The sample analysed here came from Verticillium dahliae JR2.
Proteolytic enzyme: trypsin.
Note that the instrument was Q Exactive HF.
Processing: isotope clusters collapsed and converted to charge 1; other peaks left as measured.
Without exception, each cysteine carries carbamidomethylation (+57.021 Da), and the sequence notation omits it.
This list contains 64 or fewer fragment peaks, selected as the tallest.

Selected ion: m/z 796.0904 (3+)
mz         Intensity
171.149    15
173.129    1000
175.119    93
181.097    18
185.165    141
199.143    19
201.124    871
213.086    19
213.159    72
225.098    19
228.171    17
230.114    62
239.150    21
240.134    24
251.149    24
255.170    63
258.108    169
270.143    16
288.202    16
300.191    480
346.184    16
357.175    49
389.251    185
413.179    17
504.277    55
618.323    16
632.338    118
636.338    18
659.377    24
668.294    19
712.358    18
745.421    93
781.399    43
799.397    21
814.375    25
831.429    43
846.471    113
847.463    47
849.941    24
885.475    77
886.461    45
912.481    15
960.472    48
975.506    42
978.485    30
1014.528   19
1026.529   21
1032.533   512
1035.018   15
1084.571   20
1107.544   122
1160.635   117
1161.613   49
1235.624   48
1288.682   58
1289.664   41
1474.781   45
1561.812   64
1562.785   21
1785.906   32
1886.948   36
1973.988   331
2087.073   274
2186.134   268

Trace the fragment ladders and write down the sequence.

Since the precursor at m/z 796.0904 has charge 3+, its neutral mass is 2385.249 Da.

Start at 19.018 (water plus a proton) and follow the y series from the C-terminus:
y1 175.119: +156.101 = R
y2 288.202: +113.083 = L/I
y3 389.251: +101.049 = T
y4 504.277: +115.026 = D
y5 632.338: +128.061 = Q
y6 745.421: +113.083 = L/I
y7 846.471: +101.050 = T
y8 975.506: +129.035 = E
y9 1032.533: +57.027 = G
y10 1160.635: +128.102 = K
y11 1288.682: +128.047 = Q
y(n) 1474.781: +186.099 = a mass that would fit W, or S + V
y(n) 1561.812: +87.031 = S
y(n) 1785.906: +224.094 = a mass that would fit H + S
y(n) 1886.948: +101.042 = T
y(n) 1973.988: +87.040 = S
y(n) 2087.073: +113.085 = L/I
y(n) 2186.134: +99.061 = V
Difference between MH+ and the last y ion: 200.12 = a mass that would fit L/I + S, or T + V

b series, N-terminal residue first, counted from a proton (1.007):
b2 201.124: +200.117 = a mass that would fit L/I + S, or T + V
b3 300.191: +99.067 = V
b(n) 912.481: +612.290 = a gap that this step does not resolve

Partial sequence: (200.117 Da)VLST(224.094 Da)S(186.099 Da)QKGETLQDTLR. L = Leu or Ile.

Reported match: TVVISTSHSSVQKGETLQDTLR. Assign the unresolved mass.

200.117 = TV (calculated 200.116)
224.094 = SH (calculated 224.091)
186.099 = SV (calculated 186.100)
Peptide mass: 2385.250 Da (calculated).

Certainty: near certain
Annotation: 171.149: VV-CO internal, 173.129: a2, 175.119: y1, 185.165: VI-CO internal, 199.143: VV internal, 201.124: b2, 213.159: VI internal, 225.098: SH internal, 288.202: y2, 300.191: b3, 357.175: LQD internal, 389.251: y3, 413.179: STSH internal, 504.277: y4, 632.338: y5, 636.338: y11-NH3 2+, 745.421: y6, 781.399: y14 2+, 846.471: y7, 849.941: y15 2+, 912.481: b9, 975.506: y8, 978.485: y18-H2O 2+, 1014.528: y9-H2O, 1032.533: y9, 1035.018: y19-H2O 2+, 1084.571: y20-H2O 2+, 1160.635: y10, 1288.682: y11, 1474.781: y13, 1561.812: y14, 1785.906: y16, 1886.948: y17, 1973.988: y18, 2087.073: y19, 2186.134: y20